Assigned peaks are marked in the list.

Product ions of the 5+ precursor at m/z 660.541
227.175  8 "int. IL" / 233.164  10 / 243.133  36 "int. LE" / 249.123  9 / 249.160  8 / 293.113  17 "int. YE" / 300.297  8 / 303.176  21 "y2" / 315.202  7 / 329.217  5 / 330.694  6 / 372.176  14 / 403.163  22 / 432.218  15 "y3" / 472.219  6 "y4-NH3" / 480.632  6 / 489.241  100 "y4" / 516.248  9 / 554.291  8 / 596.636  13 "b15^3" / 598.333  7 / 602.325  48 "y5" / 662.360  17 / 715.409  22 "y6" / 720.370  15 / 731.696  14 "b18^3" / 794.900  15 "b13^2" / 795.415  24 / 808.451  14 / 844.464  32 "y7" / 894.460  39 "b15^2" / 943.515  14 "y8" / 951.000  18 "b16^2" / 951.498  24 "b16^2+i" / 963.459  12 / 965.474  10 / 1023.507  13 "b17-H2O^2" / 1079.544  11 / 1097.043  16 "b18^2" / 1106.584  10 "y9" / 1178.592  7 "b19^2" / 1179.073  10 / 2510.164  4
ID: RDTERNKDIAFLEAQIYEYVEILGEQR (prob. 0.90)
Modifications: none
Calculated mass: 3297.6630 Da
Explained intensity: 67%
Cleavages seen: 11 of 26
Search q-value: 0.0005
Organism: Mus musculus
Observed mass: 3297.669 Da
Residues whose order the peaks leave open: R1-E13, A14-Q15, Y17-E18, Q26-R27

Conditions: Biological source: Mus musculus. Sample details: material: nuclear extract; extract: GFP-trap immunoprecipitate. Protease for the digest: trypsin. The measurements used Q Exactive HF-X as the mass spectrometer and HCD for fragmentation.